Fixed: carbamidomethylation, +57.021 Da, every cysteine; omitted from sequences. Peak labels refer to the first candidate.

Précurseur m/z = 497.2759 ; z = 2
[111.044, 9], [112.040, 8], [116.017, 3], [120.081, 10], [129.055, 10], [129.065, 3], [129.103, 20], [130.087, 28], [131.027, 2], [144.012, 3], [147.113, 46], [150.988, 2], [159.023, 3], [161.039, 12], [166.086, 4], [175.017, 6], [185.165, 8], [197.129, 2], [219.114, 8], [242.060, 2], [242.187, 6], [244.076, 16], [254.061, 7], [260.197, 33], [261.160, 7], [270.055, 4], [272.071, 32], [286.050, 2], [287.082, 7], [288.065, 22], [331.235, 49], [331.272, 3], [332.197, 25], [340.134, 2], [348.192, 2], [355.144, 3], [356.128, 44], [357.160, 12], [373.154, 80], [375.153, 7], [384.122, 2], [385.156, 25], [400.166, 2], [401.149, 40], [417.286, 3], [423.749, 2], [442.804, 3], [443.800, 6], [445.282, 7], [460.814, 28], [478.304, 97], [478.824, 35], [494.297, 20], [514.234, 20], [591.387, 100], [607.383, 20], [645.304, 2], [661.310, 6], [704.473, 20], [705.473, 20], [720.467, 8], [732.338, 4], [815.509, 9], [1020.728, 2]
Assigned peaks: 147.113 = y1 +K; 260.197 = y2 +L; 331.235 = y3 +A; 478.304 = y4 +F; 591.387 = y5 +L; 704.473 = y6 +L; 129.103 = y1-H2O; 130.087 = y1-NH3; 242.187 = y2-H2O; 272.071 = b2-H2O; 385.156 = b3-H2O; 645.304 = b5-H2O; 219.114 = internal FA; 261.160 = internal LF; 332.197 = internal LFA; 445.282 = internal LLFA; 120.081 = imm F
Likeliest peptide: CQ(+0.98)LLFALK
ID confidence: 99%
Calculated monoisotopic mass: 992.5365 Da
Source protein: Tudor-interacting repair regulator protein (NUDT16L1, Q9BRJ7)
Position in protein: 171-178
Precursor neutral mass: 992.537 Da
Residues the ladder does not order: C1-Q2

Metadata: Sample: Homo sapiens. The protease used was trypsin. The spectra were recorded with HCD fragmentation.